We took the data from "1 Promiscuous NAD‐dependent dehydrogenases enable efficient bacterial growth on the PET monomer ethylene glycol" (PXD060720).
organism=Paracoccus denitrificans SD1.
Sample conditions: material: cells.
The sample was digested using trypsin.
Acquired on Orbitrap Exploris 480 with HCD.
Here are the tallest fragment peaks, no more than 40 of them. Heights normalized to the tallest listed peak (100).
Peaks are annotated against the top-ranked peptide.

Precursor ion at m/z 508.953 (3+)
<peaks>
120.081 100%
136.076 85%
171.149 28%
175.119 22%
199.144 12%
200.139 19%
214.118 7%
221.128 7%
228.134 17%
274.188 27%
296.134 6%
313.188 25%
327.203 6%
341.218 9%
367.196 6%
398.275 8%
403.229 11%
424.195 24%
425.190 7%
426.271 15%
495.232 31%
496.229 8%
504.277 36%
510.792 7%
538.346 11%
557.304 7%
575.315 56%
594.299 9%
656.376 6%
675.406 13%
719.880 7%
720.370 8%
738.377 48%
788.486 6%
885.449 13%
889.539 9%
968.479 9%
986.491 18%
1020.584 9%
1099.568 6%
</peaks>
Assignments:
* 175.119 = y1
* 274.188 = y2
* 403.229 = y3
* 504.277 = y4
* 575.315 = y5
* 738.377 = y6
* 885.449 = y7
* 986.491 = y8
* 1099.568 = y9
* 199.144 = b2
* 313.188 = b3
* 426.271 = b4
* 557.304 = y5-18
* 720.370 = y6-18
* 968.479 = y8-18
* 171.149 = a2
* 398.275 = a4
* 200.139 = internal-NL-28
* 214.118 = internal-VN
* 228.134 = internal-NL
* 327.203 = internal-VNL
* 341.218 = internal-NLI
* 120.081 = F immonium
* 136.076 = Y immonium
Leading candidate: VVNLITFYATEVR (0.99)
Molecular formula: C71H113N17O20
Intensity explained: 78%
Bonds covered: 11 of 12
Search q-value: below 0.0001
From protein: Glutamate synthase [NADPH] large chain (Pden_0488, A1AZA6)
Taxon: Paracoccus denitrificans
Measured neutral mass: 1523.837 Da
Residues whose order the peaks leave open: none